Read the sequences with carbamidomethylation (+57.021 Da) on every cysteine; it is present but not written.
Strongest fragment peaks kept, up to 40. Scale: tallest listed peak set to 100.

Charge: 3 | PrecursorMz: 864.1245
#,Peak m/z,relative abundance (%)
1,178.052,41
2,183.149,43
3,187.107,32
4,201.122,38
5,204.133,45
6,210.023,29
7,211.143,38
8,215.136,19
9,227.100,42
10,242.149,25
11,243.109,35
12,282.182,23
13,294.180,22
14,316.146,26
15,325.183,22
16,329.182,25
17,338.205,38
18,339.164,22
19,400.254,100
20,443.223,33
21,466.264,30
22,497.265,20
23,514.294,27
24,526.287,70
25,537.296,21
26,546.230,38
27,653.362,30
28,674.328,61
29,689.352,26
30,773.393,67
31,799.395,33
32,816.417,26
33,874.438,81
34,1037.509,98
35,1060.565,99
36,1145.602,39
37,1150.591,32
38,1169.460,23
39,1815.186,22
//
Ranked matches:
1) SIQNPLYPITVDVLYTVCNPVGK [99%]
PTMs: only the fixed ones | Calculated mass: 2589.3513 Da | Explained intensity: 67% | Cleavages seen: 13 of 22 | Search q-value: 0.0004 | Source protein: Heterogeneous nuclear ribonucleoprotein L-like (Hnrnpll, Q921F4) | Protein positions: 221-243 | Protein's organism: Mus musculus | Neutral mass: 2589.352 Da | Order not fixed by the main ion series: S1-I2, P5-L6, P8-V13, P20-V21, G22-K23
Peak assignments: {"204.133": "y(2)+", "400.254": "y(4)+", "514.294": "y(5)+", "674.328": "y(6)+", "773.393": "y(7)+", "874.438": "y(8)+", "1037.509": "y(9)+", "1150.591": "y(10)+", "201.122": "b(2)+", "329.182": "b(3)+", "443.223": "b(4)+", "653.362": "b(6)+", "816.417": "b(7)+", "187.107": "y(2)-NH3+", "497.265": "y(5)-NH3+", "799.395": "b(7)-NH3+", "183.149": "PL-CO internal", "211.143": "PL internal", "215.136": "IT internal", "242.149": "IQ internal", "243.109": "QN internal", "316.146": "TVD internal", "325.183": "NPL internal", "526.287": "PITVD internal"}

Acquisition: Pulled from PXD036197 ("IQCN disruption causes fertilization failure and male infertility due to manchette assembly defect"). The sample was sourced from Mus musculus. Cleaved with trypsin. The data come from Q Exactive HF. Peaks come from MaxQuant's processed lists, in which most multiply charged fragments are given as 1+.